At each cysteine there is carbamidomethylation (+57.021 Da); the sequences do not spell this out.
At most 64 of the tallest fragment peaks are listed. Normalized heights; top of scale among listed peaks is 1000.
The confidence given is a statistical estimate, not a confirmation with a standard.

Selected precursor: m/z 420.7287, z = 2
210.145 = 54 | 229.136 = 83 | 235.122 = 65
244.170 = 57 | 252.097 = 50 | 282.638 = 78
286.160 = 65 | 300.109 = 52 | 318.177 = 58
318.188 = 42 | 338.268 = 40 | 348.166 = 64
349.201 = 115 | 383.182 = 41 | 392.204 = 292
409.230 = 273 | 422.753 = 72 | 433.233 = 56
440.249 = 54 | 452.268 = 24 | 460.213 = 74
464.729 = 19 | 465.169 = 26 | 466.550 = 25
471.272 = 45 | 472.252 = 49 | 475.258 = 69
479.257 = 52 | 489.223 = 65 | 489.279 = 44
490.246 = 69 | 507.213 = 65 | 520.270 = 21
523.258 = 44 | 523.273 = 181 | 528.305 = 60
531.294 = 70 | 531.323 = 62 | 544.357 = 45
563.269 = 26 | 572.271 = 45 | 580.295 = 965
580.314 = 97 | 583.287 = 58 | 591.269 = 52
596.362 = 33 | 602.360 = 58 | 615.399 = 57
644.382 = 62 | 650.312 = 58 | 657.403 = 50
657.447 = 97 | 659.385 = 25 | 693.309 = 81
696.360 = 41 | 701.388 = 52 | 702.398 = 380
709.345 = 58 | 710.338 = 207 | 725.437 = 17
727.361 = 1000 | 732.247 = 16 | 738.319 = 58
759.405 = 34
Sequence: LFGNPHR, probability 99%
Monoisotopic mass: 839.4402 Da
Error: +3.1 ppm
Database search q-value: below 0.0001
From protein: N-acetylmuramoyl-L-alanine amidase (BruAb1_0925, Q57DJ5)
Organism: Brucella abortus
Annotated peaks: [(727.361, "y6"), (580.295, "y5"), (392.204, "y3-NH3"), (409.230, "y3"), (710.338, "y6-NH3"), (523.273, "y4"), (318.177, "b3"), (563.269, "y5-NH3")]

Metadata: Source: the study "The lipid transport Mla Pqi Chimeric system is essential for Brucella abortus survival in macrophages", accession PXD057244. Source organism: Brucella abortus. The sample: material: cell lysate; extract: Strep-tag affinity pull-down of MpcA (MagStrep XT beads). Digestion: trypsin. The measurements were made on timsTOF Pro.